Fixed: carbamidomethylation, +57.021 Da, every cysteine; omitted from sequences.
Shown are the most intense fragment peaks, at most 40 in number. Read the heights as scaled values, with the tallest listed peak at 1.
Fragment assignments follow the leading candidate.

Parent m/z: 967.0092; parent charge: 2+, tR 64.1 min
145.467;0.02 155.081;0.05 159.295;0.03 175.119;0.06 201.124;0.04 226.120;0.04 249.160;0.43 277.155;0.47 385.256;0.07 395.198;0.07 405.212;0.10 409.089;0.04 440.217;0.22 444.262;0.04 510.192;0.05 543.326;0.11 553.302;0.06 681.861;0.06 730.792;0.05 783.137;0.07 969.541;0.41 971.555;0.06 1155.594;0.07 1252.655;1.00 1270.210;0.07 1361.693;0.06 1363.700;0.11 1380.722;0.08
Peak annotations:
m/z 175.119: y1 +R
m/z 385.256: y3 +PL
m/z 543.326: y5 +AS
m/z 969.541: y9
m/z 1155.594: y11 +GE
m/z 1252.655: y12 +P
m/z 1380.722: y13 +Q
m/z 277.155: b2 +YL
m/z 440.217: b3 +Y
m/z 553.302: b4 +L
m/z 1363.700: y13-NH3
m/z 681.861: y13-H2O^2
m/z 249.160: a2
m/z 155.081: PG internal
m/z 201.124: SL internal
m/z 226.120: QP internal
m/z 405.212: YLQ internal
What it could be:
* YLYLQPGEPSLEASPLR	very strong, 99%
Modifications: none; Chemical formula: C89H137N21O27; Calculated monoisotopic mass: 1931.9993 Da; Share of listed intensity explained: 86%; Bond coverage: 9 of 16; Precursor neutral mass: 1932.004 Da; Order not shown by the fragments: Y1-L2, G7-E8, P9-E12, A13-S14, P15-L16

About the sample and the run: The sample was obtained from Madurella mycetomatis. Sample conditions: strain: MM55; material: mycelia; treatment: iron limitation; time: 7 days; medium: iron-deplete yeast nitrogen base with glucose and glutamine, pH 6.5; extract: SDS lysate, FASP tryptic digest. Peptides were generated by digestion with trypsin. Instrument = Q Exactive; fragmentation = HCD.